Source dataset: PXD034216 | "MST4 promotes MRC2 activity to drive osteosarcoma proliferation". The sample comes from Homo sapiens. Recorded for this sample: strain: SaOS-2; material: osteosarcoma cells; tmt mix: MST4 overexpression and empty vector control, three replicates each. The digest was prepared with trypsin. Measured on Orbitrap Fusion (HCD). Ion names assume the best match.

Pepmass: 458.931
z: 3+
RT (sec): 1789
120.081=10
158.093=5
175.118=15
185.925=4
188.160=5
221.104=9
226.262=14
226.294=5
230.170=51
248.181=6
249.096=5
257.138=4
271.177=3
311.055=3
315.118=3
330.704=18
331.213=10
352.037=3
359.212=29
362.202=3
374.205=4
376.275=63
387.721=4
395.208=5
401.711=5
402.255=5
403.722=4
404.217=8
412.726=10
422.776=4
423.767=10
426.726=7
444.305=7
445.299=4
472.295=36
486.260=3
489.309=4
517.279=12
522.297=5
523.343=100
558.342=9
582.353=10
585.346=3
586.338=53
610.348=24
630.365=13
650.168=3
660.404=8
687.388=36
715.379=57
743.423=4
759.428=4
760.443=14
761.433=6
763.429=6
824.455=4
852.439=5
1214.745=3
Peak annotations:
m/z 376.275: y1 +K(tmt)
m/z 523.343: y2 +F
m/z 660.404: y3 +H
m/z 330.704: y3²⁺
m/z 359.212: b1 +(tmt)-E
m/z 472.295: b2 +L
m/z 586.338: b3 +N
m/z 715.379: b4 +E
m/z 852.439: b5 +H
m/z 426.726: b5²⁺
m/z 331.213: a1
m/z 444.305: a2
m/z 558.342: a3
m/z 687.388: a4
m/z 120.081: immonium F
m/z 230.170: tag ion
Rank 1: (tmt)-ELNEHFK(tmt)
Estimated confidence: 0.99
Modifications: a TMT 6/10/11-plex tag on the N-terminus and a TMT 6/10/11-plex tag on K7 | Chemical formula: C57[13C]8H101N13[15N]2O17 | Calculated monoisotopic mass: 1373.7709 Da | Explained intensity: 65% | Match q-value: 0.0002